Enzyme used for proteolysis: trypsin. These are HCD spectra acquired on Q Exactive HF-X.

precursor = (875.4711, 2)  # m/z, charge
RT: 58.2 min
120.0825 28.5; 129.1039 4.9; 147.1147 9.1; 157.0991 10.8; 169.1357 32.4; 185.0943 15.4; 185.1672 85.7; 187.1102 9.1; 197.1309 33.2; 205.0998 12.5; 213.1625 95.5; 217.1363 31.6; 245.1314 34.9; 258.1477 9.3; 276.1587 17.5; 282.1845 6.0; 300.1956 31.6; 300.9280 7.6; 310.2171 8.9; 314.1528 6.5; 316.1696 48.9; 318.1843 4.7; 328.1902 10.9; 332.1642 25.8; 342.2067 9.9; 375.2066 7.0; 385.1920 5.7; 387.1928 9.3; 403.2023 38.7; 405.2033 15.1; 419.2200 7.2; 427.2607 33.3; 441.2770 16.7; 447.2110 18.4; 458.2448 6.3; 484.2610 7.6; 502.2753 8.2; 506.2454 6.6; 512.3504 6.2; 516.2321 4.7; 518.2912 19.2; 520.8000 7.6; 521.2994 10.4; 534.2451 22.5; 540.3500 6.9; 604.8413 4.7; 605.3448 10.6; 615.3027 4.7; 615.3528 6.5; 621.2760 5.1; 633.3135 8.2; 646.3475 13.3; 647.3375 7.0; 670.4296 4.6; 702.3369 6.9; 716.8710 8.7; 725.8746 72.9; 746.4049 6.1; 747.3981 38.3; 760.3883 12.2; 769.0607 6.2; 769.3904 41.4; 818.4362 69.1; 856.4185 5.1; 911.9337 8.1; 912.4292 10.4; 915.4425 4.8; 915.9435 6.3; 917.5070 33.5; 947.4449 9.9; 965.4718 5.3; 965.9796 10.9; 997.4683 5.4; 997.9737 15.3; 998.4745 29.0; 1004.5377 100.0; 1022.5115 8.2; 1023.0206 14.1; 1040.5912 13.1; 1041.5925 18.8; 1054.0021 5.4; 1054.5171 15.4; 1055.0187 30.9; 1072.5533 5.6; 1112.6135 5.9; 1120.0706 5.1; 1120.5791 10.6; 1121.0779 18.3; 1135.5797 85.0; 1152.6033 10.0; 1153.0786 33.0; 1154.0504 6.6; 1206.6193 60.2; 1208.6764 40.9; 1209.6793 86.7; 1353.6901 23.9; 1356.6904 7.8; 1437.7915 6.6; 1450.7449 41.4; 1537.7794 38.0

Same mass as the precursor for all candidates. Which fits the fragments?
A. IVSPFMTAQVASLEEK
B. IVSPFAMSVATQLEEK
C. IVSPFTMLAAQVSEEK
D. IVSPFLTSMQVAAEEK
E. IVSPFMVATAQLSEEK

IVSPFAMSVATQLEEK, labeled B.

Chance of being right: 0.99
Interpreted peaks: 1004.5377 y9, 213.1625 b2, 185.1672 a2, 1135.5797 y10, 725.8746 y13^2+, 818.4362 y7, 1206.6193 y11, 316.1696 PFA internal, 769.3904 y14^2+, 1450.7449 y13, 403.2023 SPFA internal, 747.3981 y6, 1537.7794 y14, 245.1314 PF internal, 917.5070 y8, 217.1363 PF-CO internal, 300.1956 b3, 120.0825 imm(F), 332.1642 SPF internal, 1353.6901 y12, 534.2451 PFAMS internal, 518.2912 y4, 447.2110 PFAM internal, 276.1587 y2, 185.0943 SP internal, 405.2033 y3, 646.3475 y5, 760.3883 y14-H2O^2+, 157.0991 SP-CO internal, 258.1477 y2-H2O, 387.1928 y3-H2O, 187.1102 VS internal, 147.1147 y1, 716.8710 y13-H2O^2+, 633.3135 PFAMSV internal, 615.3528 b6, 314.1528 SPF-H2O internal, 746.4049 b7, 282.1845 b3-H2O, 129.1039 y1-H2O
Probably co-isolated: IVVDLPAPTGDLTAPLR/2 at m/z 874.51, with 427.2607 b4, 540.3500 b5, 670.4296 y6, 1040.5912 y10, 1208.6764 y12